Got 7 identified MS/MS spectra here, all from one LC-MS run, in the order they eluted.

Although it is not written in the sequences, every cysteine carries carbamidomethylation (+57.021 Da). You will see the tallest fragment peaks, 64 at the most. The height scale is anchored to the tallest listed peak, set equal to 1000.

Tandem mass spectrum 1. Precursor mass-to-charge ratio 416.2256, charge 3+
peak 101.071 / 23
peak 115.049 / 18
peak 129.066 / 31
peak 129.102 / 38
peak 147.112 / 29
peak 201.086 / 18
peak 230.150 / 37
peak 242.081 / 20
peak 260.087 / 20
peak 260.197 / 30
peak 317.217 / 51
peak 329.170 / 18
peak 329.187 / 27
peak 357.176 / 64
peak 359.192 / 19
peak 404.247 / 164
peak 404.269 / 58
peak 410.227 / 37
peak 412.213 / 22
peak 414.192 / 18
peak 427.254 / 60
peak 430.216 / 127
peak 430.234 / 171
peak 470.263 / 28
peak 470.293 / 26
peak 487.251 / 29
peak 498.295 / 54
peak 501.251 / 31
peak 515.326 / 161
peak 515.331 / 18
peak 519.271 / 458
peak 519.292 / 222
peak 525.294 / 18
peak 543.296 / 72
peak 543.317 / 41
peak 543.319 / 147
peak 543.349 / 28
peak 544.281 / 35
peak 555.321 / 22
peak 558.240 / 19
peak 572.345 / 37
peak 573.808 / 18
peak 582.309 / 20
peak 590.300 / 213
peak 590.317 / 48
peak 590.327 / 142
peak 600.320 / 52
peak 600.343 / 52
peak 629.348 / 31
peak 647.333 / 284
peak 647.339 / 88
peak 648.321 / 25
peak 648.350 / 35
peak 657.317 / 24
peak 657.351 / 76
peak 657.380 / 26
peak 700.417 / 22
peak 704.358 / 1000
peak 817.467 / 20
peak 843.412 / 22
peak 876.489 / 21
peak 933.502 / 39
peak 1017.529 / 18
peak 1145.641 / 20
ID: TKEALGGADSGLK 0.99
Modified residues: none | Calculated mass: 1245.6565 Da | Precursor error: -1.2 ppm | Share of listed intensity explained: 54% | Backbone bonds with an ion: 11 of 12
What each peak is:
101.071: int(GA-CO)
115.049: int(GG)
129.066: int(GA)
129.102: y1-H2O+
147.112: y1+
201.086: int(EA)
230.150: b2+
260.087: int(DSG)
260.197: y2+
317.217: y3+
329.187: b7++
359.192: b3+
404.247: y4+
410.227: parent-H2O+++
412.213: b4-H2O+
430.234: b4+
519.271: y5+
525.294: b5-H2O+
543.317: b5+
572.345: a6+
590.317: y6+
600.343: b6+
647.339: y7+
657.351: b7+
704.358: y8+
843.412: b9+
1017.529: y11+

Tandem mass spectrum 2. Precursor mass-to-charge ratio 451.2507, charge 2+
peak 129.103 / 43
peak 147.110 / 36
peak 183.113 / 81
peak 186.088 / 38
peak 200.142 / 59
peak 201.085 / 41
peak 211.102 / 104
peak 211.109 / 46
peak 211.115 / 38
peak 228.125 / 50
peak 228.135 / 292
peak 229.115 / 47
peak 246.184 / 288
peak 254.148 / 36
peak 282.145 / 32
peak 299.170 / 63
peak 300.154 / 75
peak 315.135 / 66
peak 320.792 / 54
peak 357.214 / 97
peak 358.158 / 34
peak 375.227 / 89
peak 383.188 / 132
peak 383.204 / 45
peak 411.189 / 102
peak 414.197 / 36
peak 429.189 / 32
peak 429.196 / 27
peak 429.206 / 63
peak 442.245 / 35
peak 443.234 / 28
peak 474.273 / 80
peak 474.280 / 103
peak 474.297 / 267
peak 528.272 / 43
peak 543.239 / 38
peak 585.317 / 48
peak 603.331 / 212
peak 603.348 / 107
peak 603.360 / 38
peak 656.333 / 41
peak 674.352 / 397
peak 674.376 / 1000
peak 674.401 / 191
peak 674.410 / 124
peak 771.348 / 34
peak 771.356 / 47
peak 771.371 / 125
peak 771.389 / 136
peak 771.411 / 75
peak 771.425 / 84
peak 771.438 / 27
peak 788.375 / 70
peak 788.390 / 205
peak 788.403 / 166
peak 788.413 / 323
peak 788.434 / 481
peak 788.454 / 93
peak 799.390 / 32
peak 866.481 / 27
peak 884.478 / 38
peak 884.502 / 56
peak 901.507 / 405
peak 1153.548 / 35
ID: LNAEVEVK 0.99
Modified residues: none | Calculated mass: 900.4916 Da | Precursor error: -5.3 ppm | Share of listed intensity explained: 51% | Backbone bonds with an ion: 7 of 7
What each peak is:
129.103: y1-H2O+
147.110: y1+
186.088: int(NA)
200.142: a2+
211.109: b2-NH3+
228.135: b2+
246.184: y2+
282.145: b3-NH3+
299.170: b3+
300.154: int(AEV)
357.214: y3-H2O+
375.227: y3+
411.189: b4-NH3+
414.197: int(NAEV)
442.245: parent-H2O++
474.297: y4+
585.317: y5-H2O+
603.331: y5+
656.333: b6+
674.376: y6+
771.389: y7-NH3+
788.413: y7+
901.507: parent+

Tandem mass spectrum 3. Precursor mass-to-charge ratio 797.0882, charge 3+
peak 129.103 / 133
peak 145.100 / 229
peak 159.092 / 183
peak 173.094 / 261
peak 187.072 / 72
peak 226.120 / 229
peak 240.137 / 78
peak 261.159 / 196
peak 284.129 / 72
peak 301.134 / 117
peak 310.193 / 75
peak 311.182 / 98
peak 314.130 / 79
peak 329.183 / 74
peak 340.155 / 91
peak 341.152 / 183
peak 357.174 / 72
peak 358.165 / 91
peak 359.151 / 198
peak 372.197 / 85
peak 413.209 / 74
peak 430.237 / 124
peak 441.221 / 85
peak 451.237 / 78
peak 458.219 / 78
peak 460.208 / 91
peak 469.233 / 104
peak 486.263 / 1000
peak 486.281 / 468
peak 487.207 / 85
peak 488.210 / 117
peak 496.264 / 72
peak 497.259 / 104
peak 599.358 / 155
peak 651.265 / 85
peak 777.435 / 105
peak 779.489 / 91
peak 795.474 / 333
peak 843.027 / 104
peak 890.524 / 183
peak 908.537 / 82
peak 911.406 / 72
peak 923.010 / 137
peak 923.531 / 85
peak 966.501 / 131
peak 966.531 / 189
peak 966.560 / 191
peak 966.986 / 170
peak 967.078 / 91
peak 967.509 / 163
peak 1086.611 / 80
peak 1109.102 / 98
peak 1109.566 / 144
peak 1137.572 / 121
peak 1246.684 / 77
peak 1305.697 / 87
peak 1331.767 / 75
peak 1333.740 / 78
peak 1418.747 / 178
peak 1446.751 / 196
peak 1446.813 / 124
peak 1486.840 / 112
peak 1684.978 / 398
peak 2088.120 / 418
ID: TAEGVSCPTPRPDLLPVIPQNK 0.90
Modified residues: only the fixed ones | Calculated mass: 2388.2471 Da | Precursor error: -1.8 ppm | Share of listed intensity explained: 46% | Backbone bonds with an ion: 10 of 21
What each peak is:
129.103: y1-H2O+
145.100: a2+
173.094: b2+
187.072: int(EG)
226.120: int(PQ)
261.159: y2+
284.129: b3-H2O+
341.152: b4-H2O+
359.151: b4+
458.219: b5+
469.233: y4-NH3+
486.263: y4+
599.358: y5+
795.474: y7+
923.010: y16++
966.531: y17++
1109.102: y20++
1684.978: y15+
2088.120: y19+

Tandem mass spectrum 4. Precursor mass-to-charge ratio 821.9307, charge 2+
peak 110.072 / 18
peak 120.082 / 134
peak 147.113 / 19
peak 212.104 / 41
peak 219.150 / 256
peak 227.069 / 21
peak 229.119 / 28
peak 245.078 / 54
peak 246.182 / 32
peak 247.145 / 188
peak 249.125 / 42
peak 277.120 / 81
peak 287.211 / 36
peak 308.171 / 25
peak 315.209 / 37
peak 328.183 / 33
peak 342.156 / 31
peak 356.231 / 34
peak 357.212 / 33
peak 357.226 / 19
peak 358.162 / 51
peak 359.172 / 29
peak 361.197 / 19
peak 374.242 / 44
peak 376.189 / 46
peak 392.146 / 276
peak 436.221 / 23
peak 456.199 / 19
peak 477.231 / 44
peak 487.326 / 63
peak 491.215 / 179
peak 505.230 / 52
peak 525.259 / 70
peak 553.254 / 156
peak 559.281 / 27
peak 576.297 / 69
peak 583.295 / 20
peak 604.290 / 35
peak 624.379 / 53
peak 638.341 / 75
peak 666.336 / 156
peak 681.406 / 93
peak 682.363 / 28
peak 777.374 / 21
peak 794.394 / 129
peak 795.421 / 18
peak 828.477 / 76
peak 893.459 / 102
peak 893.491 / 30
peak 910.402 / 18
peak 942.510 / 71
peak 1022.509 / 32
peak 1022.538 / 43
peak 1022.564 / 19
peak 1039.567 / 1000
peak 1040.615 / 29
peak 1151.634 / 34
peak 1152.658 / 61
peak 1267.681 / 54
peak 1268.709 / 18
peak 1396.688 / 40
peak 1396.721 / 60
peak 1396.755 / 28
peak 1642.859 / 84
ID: VFEDLPNFGHIQVK 0.99
Modified residues: none | Calculated mass: 1641.8515 Da | Precursor error: -2.8 ppm | Share of listed intensity explained: 78% | Backbone bonds with an ion: 12 of 13
What each peak is:
110.072: imm(H)
120.082: imm(F)
147.113: y1+
212.104: int(PN)
219.150: a2+
227.069: int(ED-H2O)
229.119: int(DL)
245.078: int(ED)
246.182: y2+
247.145: b2+
249.125: int(FE-CO)
277.120: int(FE)
308.171: int(GHI)
342.156: int(FGH)
356.231: y3-H2O+
357.212: y3-NH3+
358.162: int(EDL)
359.172: int(PNF)
374.242: y3+
376.189: b3+
392.146: int(FED)
456.199: int(NFGH)
487.326: y4+
491.215: b4+
505.230: int(FEDL)
553.254: int(PNFGH)
624.379: y5+
666.336: int(PNFGHI)
681.406: y6+
828.477: y7+
942.510: y8+
1022.538: y9-NH3+
1039.567: y9+
1152.658: y10+
1267.681: y11+
1396.721: y12+
1642.859: parent+

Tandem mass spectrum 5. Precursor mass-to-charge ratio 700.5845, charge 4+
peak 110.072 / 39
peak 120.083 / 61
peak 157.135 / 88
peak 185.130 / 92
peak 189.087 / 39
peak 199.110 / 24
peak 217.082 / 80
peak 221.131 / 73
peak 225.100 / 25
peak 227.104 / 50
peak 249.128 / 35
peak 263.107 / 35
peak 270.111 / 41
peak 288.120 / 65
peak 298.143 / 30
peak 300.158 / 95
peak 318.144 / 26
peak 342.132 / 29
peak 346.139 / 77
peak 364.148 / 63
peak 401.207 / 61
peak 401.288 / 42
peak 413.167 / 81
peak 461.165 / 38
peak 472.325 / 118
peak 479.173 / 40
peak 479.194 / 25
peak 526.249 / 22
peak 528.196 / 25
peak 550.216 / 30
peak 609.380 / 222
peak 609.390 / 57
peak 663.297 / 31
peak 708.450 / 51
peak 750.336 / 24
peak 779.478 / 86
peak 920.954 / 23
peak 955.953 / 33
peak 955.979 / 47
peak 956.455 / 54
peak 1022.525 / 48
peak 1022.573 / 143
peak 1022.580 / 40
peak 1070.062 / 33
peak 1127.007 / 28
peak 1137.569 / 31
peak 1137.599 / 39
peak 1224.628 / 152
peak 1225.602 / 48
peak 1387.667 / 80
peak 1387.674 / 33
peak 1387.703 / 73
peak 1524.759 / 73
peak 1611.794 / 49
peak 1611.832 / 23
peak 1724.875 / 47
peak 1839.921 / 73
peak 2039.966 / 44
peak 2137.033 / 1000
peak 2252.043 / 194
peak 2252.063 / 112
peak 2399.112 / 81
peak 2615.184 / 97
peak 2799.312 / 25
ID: IADTFDPEADLSHYSDGGEAVHALIR 0.99
Modified residues: none | Calculated mass: 2798.3148 Da | Precursor error: -2.1 ppm | Share of listed intensity explained: 75% | Backbone bonds with an ion: 20 of 25
What each peak is:
110.072: imm(H)
120.083: imm(F)
157.135: a2+
185.130: b2+
189.087: int(DT-CO)
217.082: int(DT)
225.100: int(SH)
227.104: int(PE)
288.120: int(ADT)
300.158: b3+
342.132: int(DPE)
346.139: int(DTF-H2O)
364.148: int(DTF)
401.207: b4+
401.288: y3+
413.167: int(DPEA)
472.325: y4+
526.249: int(PEADL)
609.380: y5+
663.297: b6+
708.450: y6+
779.478: y7+
955.979: y18++
1022.573: y10+
1137.599: y11+
1224.628: y12+
1387.703: y13+
1524.759: y14+
1611.794: y15+
1724.875: y16+
1839.921: y17+
2039.966: y19+
2137.033: y20+
2252.063: y21+
2399.112: y22+
2615.184: y24+
2799.312: parent+

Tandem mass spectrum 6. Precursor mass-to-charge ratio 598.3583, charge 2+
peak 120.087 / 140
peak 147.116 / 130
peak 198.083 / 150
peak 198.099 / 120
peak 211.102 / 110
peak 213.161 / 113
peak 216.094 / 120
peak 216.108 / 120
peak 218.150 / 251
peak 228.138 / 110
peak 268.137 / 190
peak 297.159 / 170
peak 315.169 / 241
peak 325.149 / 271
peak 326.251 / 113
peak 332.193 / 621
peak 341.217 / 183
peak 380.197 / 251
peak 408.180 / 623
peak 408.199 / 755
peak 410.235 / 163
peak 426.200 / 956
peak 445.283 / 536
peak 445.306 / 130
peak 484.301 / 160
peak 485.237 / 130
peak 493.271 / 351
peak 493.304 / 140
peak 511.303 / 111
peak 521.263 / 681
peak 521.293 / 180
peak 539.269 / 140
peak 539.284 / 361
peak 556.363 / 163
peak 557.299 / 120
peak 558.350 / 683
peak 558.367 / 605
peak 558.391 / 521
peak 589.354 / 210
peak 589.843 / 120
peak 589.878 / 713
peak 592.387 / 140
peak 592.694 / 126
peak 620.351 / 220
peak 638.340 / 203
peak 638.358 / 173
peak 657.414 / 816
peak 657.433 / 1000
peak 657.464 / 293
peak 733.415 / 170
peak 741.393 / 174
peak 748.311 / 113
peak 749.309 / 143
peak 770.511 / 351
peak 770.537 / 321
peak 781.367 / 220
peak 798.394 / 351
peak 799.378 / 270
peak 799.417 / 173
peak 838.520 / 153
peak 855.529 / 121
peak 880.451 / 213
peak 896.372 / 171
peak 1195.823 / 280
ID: (pyro)-QVGGTLVIINAK 0.90
Modified residues: cyclisation to pyroglutamate on the N-terminus | Calculated mass: 1194.6972 Da | Precursor error: +4.0 ppm | Share of listed intensity explained: 45% | Backbone bonds with an ion: 8 of 11
What each peak is:
213.161: int(LV)
218.150: y2+
297.159: a4+
315.169: y3-NH3+
325.149: b4+
332.193: y3+
341.217: int(IIN)
408.180: b5-H2O+
426.200: b5+
445.283: y4+
484.301: y10-H2O++
493.304: y10++
521.263: b6-H2O+
539.284: b6+
558.367: y5+
589.354: parent-H2O++
589.843: parent-NH3++
620.351: b7-H2O+
638.358: b7+
657.433: y6+
733.415: b8-H2O+
770.511: y7+

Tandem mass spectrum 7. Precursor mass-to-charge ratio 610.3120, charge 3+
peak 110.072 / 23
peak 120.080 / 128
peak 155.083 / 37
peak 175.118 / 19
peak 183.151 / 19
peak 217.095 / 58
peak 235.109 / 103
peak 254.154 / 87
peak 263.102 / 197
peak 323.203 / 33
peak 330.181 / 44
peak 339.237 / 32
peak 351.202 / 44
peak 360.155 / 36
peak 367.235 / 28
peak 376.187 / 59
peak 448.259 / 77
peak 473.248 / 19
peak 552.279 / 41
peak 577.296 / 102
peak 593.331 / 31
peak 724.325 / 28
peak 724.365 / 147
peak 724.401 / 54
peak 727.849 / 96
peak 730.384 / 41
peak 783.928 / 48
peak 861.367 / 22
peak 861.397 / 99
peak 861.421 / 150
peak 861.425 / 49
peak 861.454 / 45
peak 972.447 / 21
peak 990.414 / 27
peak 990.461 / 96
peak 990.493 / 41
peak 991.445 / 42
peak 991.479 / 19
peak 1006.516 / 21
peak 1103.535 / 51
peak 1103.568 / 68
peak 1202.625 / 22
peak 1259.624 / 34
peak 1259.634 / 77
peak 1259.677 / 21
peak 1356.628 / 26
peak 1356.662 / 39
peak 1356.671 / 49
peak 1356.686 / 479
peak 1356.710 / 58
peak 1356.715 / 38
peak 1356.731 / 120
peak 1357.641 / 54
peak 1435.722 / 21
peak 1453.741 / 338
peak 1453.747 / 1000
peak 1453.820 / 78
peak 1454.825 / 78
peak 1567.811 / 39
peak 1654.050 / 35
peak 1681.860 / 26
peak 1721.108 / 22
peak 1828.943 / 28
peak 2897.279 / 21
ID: FDLPPGVLEHFETATR 0.99
Modified residues: none | Calculated mass: 1827.9155 Da | Precursor error: -0.8 ppm | Share of listed intensity explained: 48% | Backbone bonds with an ion: 13 of 15
What each peak is:
110.072: imm(H)
120.080: imm(F)
155.083: int(PG)
175.118: y1+
235.109: a2+
263.102: b2+
330.181: y3-NH3+
351.202: int(PPGV)
367.235: int(PGVL)
376.187: b3+
448.259: y4+
473.248: b4+
552.279: y9++
577.296: y5+
593.331: int(PPGVLE)
724.365: y6+
783.928: y14++
861.421: y7+
972.447: y8-H2O+
990.461: y8+
1103.535: y9+
1202.625: y10+
1259.634: y11+
1356.686: y12+
1435.722: y13-H2O+
1453.741: y13+
1681.860: y15+

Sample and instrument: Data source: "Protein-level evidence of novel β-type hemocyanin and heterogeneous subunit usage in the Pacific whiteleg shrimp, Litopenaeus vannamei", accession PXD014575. The analysed material came from Penaeus vannamei. Sample details: material: hemolymph. The sample was digested using trypsin. Instrument: TripleTOF 5600.